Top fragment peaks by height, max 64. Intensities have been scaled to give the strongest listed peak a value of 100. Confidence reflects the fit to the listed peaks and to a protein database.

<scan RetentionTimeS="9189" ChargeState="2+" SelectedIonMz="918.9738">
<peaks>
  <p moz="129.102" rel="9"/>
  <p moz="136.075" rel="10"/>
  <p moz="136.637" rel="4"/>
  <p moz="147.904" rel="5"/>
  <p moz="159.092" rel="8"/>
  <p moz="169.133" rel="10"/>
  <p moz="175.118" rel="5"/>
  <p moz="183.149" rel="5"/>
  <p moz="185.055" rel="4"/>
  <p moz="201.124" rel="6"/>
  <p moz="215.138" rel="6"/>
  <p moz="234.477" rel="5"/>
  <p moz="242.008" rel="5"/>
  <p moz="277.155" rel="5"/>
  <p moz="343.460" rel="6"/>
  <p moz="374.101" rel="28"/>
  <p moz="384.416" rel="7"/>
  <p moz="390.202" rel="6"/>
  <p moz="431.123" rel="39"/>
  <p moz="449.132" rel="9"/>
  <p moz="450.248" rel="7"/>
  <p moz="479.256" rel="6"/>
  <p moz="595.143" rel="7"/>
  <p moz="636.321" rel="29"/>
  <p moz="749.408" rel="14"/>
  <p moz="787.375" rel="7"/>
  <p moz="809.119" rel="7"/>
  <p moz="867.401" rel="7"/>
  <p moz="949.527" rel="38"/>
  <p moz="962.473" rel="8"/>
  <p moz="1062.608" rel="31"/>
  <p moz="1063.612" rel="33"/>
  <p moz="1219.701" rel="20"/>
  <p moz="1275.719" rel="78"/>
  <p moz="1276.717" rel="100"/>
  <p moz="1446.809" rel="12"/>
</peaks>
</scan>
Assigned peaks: 159.092 -> immonium W; 175.118 -> y1; 201.124 -> int LS; 374.101 -> b3-H2O; 431.123 -> b4-H2O; 449.132 -> b4; 450.248 -> y3; 636.321 -> y4; 749.408 -> y5; 949.527 -> y7; 1062.608 -> y8; 1063.612 -> y8 13C; 1275.719 -> y11; 1276.717 -> y11 13C
Ranking:
#1 EDM(ox)GIGGVLSLLWFQR - 99%
Chemical formula: C83H129N21O24S | Mass error: +4.9 ppm | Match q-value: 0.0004 | Protein: ATP citrate synthase (MEDL_46335, A0A8S3TIU1) | Position in protein: 941-956 | Neutral mass: 1835.933 Da | Order taken from the database: E1-G4, G6-V8, S10-L11, F14-Q15

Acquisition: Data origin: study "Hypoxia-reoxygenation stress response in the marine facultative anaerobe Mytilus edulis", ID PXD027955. Taxonomy: Mytilus edulis. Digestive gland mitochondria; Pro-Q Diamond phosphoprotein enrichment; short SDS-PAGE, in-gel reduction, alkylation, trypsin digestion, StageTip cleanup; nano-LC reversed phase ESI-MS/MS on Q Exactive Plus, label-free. Conditions of this sample: material: digestive gland mitochondria; extract: phosphoprotein enrichment; treatment: normoxic control. The digest was prepared with trypsin.